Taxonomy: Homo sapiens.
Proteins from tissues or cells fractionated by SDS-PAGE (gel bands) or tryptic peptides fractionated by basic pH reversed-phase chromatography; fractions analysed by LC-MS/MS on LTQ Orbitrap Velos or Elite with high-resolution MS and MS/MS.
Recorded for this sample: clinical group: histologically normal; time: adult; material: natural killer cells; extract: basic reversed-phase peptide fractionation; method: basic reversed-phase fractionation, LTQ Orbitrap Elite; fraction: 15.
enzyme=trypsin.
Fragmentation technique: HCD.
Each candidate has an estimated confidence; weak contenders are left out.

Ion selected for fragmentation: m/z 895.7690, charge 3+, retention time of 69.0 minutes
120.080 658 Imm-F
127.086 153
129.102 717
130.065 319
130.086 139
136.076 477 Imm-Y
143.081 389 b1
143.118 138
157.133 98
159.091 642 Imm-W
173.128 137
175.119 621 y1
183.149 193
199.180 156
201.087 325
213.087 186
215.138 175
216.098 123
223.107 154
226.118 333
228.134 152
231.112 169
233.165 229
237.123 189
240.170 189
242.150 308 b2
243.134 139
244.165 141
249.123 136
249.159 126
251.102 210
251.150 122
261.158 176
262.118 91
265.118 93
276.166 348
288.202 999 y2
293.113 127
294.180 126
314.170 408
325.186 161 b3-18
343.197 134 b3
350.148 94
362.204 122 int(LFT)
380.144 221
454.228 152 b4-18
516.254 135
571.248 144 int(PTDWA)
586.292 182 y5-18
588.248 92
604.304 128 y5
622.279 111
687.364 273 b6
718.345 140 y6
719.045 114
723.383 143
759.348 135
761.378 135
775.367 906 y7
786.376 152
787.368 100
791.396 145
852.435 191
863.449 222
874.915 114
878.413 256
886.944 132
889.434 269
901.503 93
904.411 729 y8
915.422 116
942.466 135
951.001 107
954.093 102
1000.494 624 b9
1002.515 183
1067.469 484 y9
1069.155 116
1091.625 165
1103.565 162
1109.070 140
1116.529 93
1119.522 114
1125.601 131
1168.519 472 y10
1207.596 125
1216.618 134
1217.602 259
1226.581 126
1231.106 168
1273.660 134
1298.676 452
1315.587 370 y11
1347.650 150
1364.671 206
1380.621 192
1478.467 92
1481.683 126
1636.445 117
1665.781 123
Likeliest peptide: (carb)-VVTEKSPTDWALFTYEGNSNDIR
Confidence in the match: 99%
Molecular formula: C118H177N31O41
Monoisotopic mass: 2684.2718 Da
Error: +5.0 ppm
Explained intensity: 41%
Bond coverage: 14 of 22
Protein: Drebrin-like protein (DBNL, Q9UJU6)
Observed mass: 2684.285 Da